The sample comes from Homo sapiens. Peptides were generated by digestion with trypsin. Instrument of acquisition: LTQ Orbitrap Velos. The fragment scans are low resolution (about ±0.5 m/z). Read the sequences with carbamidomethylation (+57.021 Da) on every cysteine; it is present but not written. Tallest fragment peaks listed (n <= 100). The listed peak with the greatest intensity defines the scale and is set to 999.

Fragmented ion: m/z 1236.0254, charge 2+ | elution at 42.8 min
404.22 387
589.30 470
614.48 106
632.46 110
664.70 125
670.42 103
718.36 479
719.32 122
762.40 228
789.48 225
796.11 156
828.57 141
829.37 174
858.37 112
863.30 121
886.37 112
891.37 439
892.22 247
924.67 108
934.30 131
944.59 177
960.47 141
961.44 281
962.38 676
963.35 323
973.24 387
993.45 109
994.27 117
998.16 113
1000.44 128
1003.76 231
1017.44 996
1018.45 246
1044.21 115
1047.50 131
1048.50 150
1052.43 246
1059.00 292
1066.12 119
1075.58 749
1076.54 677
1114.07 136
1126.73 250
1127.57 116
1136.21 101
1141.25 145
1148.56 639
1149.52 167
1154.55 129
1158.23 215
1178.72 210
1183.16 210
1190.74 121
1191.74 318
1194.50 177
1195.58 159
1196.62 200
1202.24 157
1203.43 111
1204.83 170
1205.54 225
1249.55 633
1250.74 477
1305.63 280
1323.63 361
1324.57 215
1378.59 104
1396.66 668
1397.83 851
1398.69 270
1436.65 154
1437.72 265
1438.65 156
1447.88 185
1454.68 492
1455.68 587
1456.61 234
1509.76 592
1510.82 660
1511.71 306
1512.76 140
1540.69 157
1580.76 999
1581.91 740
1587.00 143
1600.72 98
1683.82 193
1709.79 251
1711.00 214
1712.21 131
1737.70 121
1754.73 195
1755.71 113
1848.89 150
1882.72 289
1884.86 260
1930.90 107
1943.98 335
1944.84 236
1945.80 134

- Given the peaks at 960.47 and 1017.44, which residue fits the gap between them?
  The separation is 56.97, consistent with glycine (G) at residue mass 57.02.

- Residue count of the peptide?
  It has 22 residues.

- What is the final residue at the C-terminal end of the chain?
  Lysine, K.

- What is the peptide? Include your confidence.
  YGFCPHEALFTMGGNAEGQPCK (prob. 90%)

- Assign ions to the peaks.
  404.22 y_3+
589.30 y_5+
718.36 y_6+
719.32 y_6+ M+1
762.40 b_6+
789.48 y_7+
863.30 a_7+
886.37 y_8-NH3+
891.37 b_7+
892.22 b_7+ M+1
960.47 y_9+
962.38 b_8+
963.35 b_8+ M+1
1000.44 y_10-NH3+
1017.44 y_10+
1018.45 y_10+ M+1
1047.50 a_9+
1075.58 b_9+
1148.56 y_11+
1149.52 y_11+ M+1
1194.50 a_10+
1249.55 y_12+
1250.74 y_12+ M+1
1305.63 b_11-H2O+
1323.63 b_11+
1324.57 b_11+ M+1
1378.59 y_13-H2O+
1396.66 y_13+
1436.65 b_12-H2O+
1454.68 b_12+
1509.76 y_14+
1510.82 y_14+ M+1
1540.69 a_14+
1580.76 y_15+
1581.91 y_15+ M+1
1709.79 y_16+
1882.72 b_17+
1943.98 y_18+
1944.84 y_18+ M+1